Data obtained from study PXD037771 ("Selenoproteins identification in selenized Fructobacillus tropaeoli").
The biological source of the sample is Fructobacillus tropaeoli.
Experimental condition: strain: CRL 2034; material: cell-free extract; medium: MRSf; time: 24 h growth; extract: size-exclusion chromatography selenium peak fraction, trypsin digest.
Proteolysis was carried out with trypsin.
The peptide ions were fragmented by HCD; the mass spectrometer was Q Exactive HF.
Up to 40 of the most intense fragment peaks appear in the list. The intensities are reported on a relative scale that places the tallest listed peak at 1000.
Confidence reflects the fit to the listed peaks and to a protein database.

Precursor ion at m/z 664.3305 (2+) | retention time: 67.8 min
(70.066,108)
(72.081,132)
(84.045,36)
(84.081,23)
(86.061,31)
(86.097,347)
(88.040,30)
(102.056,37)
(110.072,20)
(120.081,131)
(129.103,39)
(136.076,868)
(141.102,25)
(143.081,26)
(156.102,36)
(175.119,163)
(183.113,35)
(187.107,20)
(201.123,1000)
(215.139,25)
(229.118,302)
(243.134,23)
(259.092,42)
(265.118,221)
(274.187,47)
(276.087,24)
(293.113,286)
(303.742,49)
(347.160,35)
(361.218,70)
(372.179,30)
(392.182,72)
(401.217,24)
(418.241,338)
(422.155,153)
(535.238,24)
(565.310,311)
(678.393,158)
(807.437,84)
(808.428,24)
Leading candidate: DIYEELFGSVR
Probability correct: 99%
Alternatives: none found
Calculated mass: 1326.6456 Da | Mass error: +0.7 ppm | Protein: Transporter (FTRO_0060930, A0A3F3H238)
Peak annotations:
(70.066,108) <none>
(72.081,132) <imm(V)>
(84.045,36) <imm(E-H2O)>
(84.081,23) <none>
(86.061,31) <none>
(86.097,347) <imm(L/I)>
(88.040,30) <a1>
(102.056,37) <imm(E)>
(110.072,20) <none>
(120.081,131) <imm(F)>
(129.103,39) <none>
(136.076,868) <imm(Y)>
(141.102,25) <none>
(143.081,26) <none>
(156.102,36) <none>
(175.119,163) <y1>
(183.113,35) <none>
(187.107,20) <internal-SV>
(201.123,1000) <a2>
(215.139,25) <internal-EL-CO>
(229.118,302) <b2>
(243.134,23) <internal-EL>
(259.092,42) <internal-EE>
(265.118,221) <internal-YE-CO>
(274.187,47) <y2>
(276.087,24) <none>
(293.113,286) <internal-YE>
(303.742,49) <none>
(347.160,35) <none>
(361.218,70) <y3>
(372.179,30) <internal-EEL>
(392.182,72) <b3>
(401.217,24) <y4-NH3>
(418.241,338) <y4>
(422.155,153) <internal-YEE>
(535.238,24) <internal-IYEE>
(565.310,311) <y5>
(678.393,158) <y6>
(807.437,84) <y7>
(808.428,24) <none>